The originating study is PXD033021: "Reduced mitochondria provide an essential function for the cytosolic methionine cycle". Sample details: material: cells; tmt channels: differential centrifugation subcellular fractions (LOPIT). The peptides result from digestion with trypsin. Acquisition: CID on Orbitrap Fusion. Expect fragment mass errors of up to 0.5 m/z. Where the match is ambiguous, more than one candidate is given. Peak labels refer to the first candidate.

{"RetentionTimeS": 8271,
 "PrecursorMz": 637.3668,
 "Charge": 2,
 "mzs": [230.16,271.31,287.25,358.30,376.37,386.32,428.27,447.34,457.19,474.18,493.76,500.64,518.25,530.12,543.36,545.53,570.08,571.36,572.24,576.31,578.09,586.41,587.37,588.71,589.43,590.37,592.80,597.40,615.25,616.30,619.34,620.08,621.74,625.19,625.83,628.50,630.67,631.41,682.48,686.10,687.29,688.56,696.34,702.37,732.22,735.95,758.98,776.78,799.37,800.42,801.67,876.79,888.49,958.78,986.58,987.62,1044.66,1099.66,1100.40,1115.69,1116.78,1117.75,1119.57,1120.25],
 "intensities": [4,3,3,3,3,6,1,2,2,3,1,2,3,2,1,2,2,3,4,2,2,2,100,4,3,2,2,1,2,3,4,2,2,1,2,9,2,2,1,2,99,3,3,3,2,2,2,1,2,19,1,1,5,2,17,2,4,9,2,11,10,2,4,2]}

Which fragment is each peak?
287.25 = b1, 358.30 = a2, 386.32 = b2, 457.19 = y3-NH3, 474.18 = y3, 572.24 = b3, 587.37 = y4, 628.50 = p-H2O²⁺, 687.29 = b4, 702.37 = y5, 800.42 = b5, 888.49 = y6, 986.58 = b6, 1099.66 = b7

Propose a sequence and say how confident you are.
(tmt)-GVWDLWIR
Estimated probability: 99%
Other possibilities: none close